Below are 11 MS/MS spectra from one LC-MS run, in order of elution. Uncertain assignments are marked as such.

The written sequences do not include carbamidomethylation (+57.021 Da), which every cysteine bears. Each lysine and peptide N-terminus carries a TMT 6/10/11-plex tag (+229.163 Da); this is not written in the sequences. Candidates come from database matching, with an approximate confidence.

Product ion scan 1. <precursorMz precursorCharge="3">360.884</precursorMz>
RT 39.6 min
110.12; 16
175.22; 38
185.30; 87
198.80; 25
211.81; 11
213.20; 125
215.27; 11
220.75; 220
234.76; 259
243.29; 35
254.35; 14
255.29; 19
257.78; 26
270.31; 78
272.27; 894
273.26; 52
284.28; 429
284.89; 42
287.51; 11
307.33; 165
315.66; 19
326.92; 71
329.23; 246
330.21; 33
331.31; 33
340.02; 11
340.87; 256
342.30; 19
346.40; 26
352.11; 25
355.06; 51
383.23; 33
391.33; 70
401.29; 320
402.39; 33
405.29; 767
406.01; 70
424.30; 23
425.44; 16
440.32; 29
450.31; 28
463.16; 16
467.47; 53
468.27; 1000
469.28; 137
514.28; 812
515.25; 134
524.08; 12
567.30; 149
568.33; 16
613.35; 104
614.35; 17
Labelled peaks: 175.22 is y1+; 234.76 is b2++; 257.78 is y4++; 272.27 is y2+; 284.28 is b3++; 307.33 is y5++; 340.87 is b4++; 383.23 is y3-H2O+; 401.29 is y3+; 402.39 is y3+ isotope; 405.29 is b5++; 440.32 is a2+; 450.31 is b2-H2O+; 468.27 is b2+; 469.28 is b2+ isotope; 514.28 is y4+; 515.25 is y4+ isotope; 567.30 is b3+; 568.33 is b3+ isotope; 613.35 is y5+; 614.35 is y5+ isotope
Candidates, best first:
1. THVLEPR | 0.99
Molecular formula: C45[13C]4H82N13[15N]O13; Residues whose order the peaks leave open: T1-H2

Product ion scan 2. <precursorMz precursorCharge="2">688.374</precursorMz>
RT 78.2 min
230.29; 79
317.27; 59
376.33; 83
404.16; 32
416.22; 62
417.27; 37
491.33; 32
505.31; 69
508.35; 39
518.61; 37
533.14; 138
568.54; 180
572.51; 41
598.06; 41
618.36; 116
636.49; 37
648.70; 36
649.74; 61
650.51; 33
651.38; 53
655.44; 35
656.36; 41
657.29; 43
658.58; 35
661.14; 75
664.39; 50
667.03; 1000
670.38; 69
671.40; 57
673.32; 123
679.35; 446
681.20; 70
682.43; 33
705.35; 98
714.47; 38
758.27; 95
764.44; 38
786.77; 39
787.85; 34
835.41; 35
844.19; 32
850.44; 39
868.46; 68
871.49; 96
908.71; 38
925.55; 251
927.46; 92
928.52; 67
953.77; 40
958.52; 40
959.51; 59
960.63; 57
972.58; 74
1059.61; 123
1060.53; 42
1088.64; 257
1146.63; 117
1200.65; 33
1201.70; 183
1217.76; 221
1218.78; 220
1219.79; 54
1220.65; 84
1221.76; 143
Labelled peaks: 317.27 is b1+; 376.33 is a2+; 404.16 is b2+; 491.33 is y4-NH3+; 505.31 is b3+; 508.35 is y4+; 618.36 is b4+; 679.35 is precursor-H2O++; 705.35 is b5+; 758.27 is y6+; 850.44 is b6-H2O+; 868.46 is b6+; 871.49 is y7+; 925.55 is b7+; 972.58 is y8+; 1059.61 is y9+; 1060.53 is y9+ isotope; 1088.64 is b8+; 1201.70 is b9+
Candidates, best first:
1. SSTLSYGYIR | 0.99
Molecular formula: C59[13C]4H99N14[15N]O19; Residues whose order the peaks leave open: none

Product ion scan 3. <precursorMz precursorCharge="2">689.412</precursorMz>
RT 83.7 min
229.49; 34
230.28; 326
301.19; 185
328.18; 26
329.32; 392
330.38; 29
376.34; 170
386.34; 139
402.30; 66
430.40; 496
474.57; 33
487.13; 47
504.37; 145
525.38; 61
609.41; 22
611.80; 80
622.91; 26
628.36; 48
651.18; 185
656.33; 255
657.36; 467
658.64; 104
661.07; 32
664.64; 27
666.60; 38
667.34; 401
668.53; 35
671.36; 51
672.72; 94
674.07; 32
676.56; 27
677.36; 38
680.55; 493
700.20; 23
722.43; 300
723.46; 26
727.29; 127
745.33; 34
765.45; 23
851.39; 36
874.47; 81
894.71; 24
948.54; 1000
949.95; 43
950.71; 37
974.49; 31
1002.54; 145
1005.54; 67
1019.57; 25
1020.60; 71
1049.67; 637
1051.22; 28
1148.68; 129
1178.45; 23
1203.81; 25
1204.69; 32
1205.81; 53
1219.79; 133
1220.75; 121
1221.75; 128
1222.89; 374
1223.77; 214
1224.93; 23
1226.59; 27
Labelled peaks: 301.19 is a1+; 329.32 is b1+; 376.34 is y1+; 402.30 is a2+; 430.40 is b2+; 504.37 is y2+; 525.38 is y7++; 628.36 is a4+; 651.18 is y3+; 656.33 is b4+; 680.55 is precursor-H2O++; 722.43 is y4+; 723.46 is y4+ isotope; 727.29 is b5+; 851.39 is y5+; 874.47 is b6+; 948.54 is y6+; 1002.54 is b7+; 1049.67 is y7+
Candidates, best first:
1. VTPEAFQK | 0.99
Molecular formula: C58[13C]8H106N12[15N]2O17; Residues whose order the peaks leave open: none

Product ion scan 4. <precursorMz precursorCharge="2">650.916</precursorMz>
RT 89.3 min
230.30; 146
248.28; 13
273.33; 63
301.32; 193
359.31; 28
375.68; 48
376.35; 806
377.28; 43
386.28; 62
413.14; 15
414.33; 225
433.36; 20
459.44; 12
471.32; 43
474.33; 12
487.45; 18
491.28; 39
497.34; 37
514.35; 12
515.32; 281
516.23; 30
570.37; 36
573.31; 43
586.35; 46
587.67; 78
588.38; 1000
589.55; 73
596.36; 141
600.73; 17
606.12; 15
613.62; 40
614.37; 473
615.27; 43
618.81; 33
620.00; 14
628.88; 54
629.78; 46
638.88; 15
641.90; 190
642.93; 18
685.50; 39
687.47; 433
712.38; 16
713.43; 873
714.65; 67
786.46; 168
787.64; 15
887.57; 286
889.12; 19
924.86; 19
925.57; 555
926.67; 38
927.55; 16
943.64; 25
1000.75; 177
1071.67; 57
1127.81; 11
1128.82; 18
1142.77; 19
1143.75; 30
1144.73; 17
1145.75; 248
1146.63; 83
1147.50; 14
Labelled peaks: 273.33 is a1+; 301.32 is b1+; 359.31 is y1-NH3+; 376.35 is y1+; 377.28 is y1+ isotope; 386.28 is a2+; 414.33 is b2+; 491.28 is y2+; 497.34 is b3-H2O+; 515.32 is b3+; 516.23 is b3+ isotope; 570.37 is y3-H2O+; 586.35 is a4+; 588.38 is y3+; 589.55 is y3+ isotope; 596.36 is b4-H2O+; 614.37 is b4+; 615.27 is b4+ isotope; 641.90 is precursor-H2O++; 685.50 is a5+; 687.47 is y4+; 713.43 is b5+; 786.46 is y5+; 787.64 is y5+ isotope; 887.57 is y6+; 925.57 is b7+; 926.67 is b7+ isotope; 1000.75 is y7+
Candidates, best first:
1. ALTVVPDK | 0.99
Molecular formula: C54[13C]8H107N11[15N]2O16; Residues whose order the peaks leave open: none

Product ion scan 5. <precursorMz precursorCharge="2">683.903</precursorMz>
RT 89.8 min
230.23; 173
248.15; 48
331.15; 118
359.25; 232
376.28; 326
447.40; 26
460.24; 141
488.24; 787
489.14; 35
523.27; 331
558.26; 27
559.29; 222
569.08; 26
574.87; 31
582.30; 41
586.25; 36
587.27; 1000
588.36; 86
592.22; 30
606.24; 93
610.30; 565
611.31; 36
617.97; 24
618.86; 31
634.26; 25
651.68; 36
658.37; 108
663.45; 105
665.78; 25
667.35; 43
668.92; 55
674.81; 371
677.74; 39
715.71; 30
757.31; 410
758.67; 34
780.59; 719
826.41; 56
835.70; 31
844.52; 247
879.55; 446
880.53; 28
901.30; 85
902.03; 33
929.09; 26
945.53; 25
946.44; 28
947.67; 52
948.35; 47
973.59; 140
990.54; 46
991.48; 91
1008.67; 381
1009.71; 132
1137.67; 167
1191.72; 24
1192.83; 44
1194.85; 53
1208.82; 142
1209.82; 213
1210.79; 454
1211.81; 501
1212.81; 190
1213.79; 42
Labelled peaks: 331.15 is a1+; 359.25 is b1+; 376.28 is y1+; 460.24 is a2+; 488.24 is b2+; 489.14 is b2+ isotope; 523.27 is y2+; 559.29 is a3+; 587.27 is b3+; 588.36 is b3+ isotope; 610.30 is y3+; 611.31 is y3+ isotope; 658.37 is a4+; 663.45 is y4-H2O+; 674.81 is precursor-H2O++; 757.31 is b5+; 780.59 is y5+; 826.41 is b6-H2O+; 844.52 is b6+; 879.55 is y6+; 880.53 is y6+ isotope; 973.59 is b7-H2O+; 990.54 is y7-H2O+; 991.48 is b7+; 1008.67 is y7+; 1009.71 is y7+ isotope
Candidates, best first:
1. EEVVASFK | 0.99
Molecular formula: C57[13C]8H105N11[15N]2O18; Residues whose order the peaks leave open: V4-A5

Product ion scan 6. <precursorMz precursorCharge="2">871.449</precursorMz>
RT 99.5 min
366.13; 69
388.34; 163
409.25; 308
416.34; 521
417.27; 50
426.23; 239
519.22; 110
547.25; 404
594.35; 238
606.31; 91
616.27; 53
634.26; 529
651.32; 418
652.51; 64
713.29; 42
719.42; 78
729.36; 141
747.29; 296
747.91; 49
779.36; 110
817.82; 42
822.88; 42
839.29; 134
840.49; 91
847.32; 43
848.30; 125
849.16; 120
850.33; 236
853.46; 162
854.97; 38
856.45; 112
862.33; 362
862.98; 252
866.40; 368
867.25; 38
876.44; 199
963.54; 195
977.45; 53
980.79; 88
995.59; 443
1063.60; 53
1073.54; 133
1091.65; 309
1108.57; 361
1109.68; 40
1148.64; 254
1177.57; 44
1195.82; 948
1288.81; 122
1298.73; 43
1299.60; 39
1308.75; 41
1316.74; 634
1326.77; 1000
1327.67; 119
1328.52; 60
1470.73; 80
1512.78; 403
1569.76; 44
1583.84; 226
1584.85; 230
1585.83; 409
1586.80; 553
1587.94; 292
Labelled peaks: 388.34 is a1+; 409.25 is y4-NH3+; 416.34 is b1+; 417.27 is b1+ isotope; 426.23 is y4+; 519.22 is a2+; 547.25 is b2+; 594.35 is y6+; 606.31 is a3+; 616.27 is b3-H2O+; 634.26 is b3+; 651.32 is y7+; 652.51 is y7+ isotope; 719.42 is a4+; 729.36 is b4-H2O+; 747.29 is b4+; 779.36 is y8+; 848.30 is a5+ or y9-H2O+; 862.33 is precursor-H2O++; 866.40 is y9+; 867.25 is y9+ isotope; 876.44 is b5+; 963.54 is b6+; 977.45 is y10-H2O+; 995.59 is y10+; 1063.60 is a7+; 1073.54 is b7-H2O+; 1091.65 is b7+; 1108.57 is y11+; 1109.68 is y11+ isotope; 1148.64 is b8+; 1177.57 is y12-H2O+; 1195.82 is y12+; 1298.73 is b10-H2O+; 1308.75 is y13-H2O+; 1316.74 is b10+; 1326.77 is y13+; 1327.67 is y13+ isotope; 1470.73 is b12+
Candidates, best first:
1. WMSLESQGPAPGPR | 0.99
Molecular formula: C74[13C]4H121N20[15N]O22S; Residues whose order the peaks leave open: P9-A10, P11-G12, P13-R14

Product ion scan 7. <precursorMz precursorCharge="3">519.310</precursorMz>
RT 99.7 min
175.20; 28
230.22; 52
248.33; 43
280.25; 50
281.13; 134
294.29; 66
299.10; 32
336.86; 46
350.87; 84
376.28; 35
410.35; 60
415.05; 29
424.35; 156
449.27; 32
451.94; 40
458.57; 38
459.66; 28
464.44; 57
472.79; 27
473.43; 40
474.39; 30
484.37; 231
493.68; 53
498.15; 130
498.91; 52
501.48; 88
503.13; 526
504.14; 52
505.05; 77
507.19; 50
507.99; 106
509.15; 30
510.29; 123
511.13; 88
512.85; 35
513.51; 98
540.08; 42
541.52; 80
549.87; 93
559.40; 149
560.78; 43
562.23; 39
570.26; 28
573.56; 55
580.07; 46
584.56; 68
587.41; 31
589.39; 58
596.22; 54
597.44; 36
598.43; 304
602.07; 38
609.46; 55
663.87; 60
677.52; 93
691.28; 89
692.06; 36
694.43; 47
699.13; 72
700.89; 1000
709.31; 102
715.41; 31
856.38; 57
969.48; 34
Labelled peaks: 175.20 is y1+; 350.87 is b2++; 424.35 is b3++; 498.15 is b4++; 513.51 is precursor-H2O+++; 541.52 is b5++; 559.40 is a1+; 562.23 is y4+; 587.41 is b1+; 598.43 is b6++; 691.28 is b7++ or y5-H2O+; 709.31 is y5+; 856.38 is y6+; 969.48 is y7+
Candidates, best first:
1. KLFFSNWR | 0.99
Molecular formula: C70[13C]8H116N16[15N]2O15; Residues whose order the peaks leave open: none

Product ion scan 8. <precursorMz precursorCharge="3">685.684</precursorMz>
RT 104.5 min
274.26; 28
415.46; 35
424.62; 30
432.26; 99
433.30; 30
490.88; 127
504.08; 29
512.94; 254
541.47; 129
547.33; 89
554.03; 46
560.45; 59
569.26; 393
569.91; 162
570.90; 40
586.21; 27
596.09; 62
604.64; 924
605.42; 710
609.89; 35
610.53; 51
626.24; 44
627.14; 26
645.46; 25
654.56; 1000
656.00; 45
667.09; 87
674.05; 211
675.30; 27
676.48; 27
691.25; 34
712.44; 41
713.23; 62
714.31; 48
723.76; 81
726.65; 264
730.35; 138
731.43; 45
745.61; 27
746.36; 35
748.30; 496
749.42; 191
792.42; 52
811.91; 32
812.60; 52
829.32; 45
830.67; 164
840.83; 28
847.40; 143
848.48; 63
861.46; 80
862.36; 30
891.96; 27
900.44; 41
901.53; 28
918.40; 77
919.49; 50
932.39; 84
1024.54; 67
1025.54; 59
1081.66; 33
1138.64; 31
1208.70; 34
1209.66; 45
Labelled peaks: 432.26 is y4+; 433.30 is y4+ isotope; 512.94 is b7++; 547.33 is y5+; 569.26 is b8++; 604.64 is b9++; 654.56 is b10++; 674.05 is b11-H2O++; 676.48 is b4+; 691.25 is y7+; 726.65 is b12++; 730.35 is y8-H2O+; 748.30 is y8+; 749.42 is y8+ isotope; 812.60 is b14++; 847.40 is y9+; 848.48 is y9+ isotope; 861.46 is b6+; 862.36 is b6+ isotope; 900.44 is y10-H2O+; 901.53 is y10-H2O+ isotope; 918.40 is y10+; 919.49 is y10+ isotope; 1024.54 is b7+; 1208.70 is b9+
Candidates, best first:
1. FSPDGQYLAVGSGDGTVR | 0.99
Molecular formula: C87[13C]4H140N23[15N]O30; Residues whose order the peaks leave open: F1-D4, G5-Q6, G15-R18

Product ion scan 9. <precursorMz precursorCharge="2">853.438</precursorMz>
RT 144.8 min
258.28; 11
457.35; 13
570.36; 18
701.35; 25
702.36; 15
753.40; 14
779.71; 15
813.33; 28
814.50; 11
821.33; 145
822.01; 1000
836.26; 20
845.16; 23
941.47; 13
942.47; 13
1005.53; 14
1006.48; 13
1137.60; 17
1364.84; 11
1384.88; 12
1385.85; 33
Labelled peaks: 457.35 is b2+; 701.35 is b4+; 702.36 is b4+ isotope
Candidates, best first:
1. LNIMPFFYEM(+15.99)R | 0.90
Molecular formula: C77[13C]4H121N16[15N]O19S2; Residues whose order the peaks leave open: L1-N2, I3-M4, P5-R11

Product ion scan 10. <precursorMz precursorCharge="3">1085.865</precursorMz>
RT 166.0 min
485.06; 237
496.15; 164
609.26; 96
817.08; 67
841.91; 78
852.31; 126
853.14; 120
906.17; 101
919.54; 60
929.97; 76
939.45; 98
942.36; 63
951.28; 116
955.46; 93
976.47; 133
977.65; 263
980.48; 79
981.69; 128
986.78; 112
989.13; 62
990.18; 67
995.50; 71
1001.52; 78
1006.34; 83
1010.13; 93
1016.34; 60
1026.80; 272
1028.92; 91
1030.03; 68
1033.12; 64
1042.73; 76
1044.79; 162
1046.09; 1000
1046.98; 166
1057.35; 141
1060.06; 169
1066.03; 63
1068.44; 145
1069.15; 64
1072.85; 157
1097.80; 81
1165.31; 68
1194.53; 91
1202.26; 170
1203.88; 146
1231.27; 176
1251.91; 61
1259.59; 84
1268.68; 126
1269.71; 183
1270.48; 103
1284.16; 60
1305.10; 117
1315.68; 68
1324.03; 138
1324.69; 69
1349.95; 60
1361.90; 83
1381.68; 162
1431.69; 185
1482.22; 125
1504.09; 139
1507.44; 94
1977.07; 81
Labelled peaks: 485.06 is b3+; 496.15 is y4+; 609.26 is y5+; 852.31 is y7+; 939.45 is b9+; 951.28 is y8+; 1194.53 is y10-NH3+; 1231.27 is b25++; 1251.91 is y24++; 1268.68 is y11+; 1324.03 is b26++; 1381.68 is y12+; 1431.69 is b28++
Candidates, best first:
1. SPAPGGGSVSALM(+15.99)ASCGAALGEMVGWLTYGR | 0.70
2. SPAPGGGSVSALMASCGAALGEM(+15.99)VGWLTYGR | 0.15

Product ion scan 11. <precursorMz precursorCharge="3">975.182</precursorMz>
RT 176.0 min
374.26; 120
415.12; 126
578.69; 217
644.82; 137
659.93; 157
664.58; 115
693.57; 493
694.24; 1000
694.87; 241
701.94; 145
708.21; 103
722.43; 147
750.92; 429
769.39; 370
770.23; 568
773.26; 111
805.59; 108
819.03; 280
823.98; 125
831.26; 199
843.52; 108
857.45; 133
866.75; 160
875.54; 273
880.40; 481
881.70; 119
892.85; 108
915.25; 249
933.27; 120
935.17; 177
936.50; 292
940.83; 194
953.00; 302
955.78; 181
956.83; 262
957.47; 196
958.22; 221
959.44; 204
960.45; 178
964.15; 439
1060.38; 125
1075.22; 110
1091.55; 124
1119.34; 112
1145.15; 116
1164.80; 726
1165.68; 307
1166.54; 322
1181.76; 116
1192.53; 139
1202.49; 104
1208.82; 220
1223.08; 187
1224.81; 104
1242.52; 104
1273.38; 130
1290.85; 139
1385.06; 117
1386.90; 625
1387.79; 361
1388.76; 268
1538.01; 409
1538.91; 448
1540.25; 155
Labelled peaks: 664.58 is y11++; 694.24 is b11++; 769.39 is y13++; 819.03 is y14++; 880.40 is b14++; 936.50 is y8+; 1164.80 is y10+; 1165.68 is y10+ isotope; 1223.08 is b20++; 1386.90 is b11+; 1387.79 is b11+ isotope; 1538.01 is y13+; 1538.91 is y13+ isotope
Candidates, best first:
1. IMLADGETINVPLYPMPPYVSAFR | 0.90
Molecular formula: C133[13C]4H212N29[15N]O36S2; Residues whose order the peaks leave open: I1-N10, P12-L13, P15-M16, P17-V20, S21-R24

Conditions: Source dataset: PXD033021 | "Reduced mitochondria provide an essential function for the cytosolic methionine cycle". Sample: Paratrimastix pyriformis. Sample conditions: material: cells; tmt channels: differential centrifugation subcellular fractions (LOPIT). The sample was digested using trypsin. The mass spectrometer used was Orbitrap Fusion, with CID as the fragmentation method. Fragment masses are of low resolution, good to about 0.5 m/z.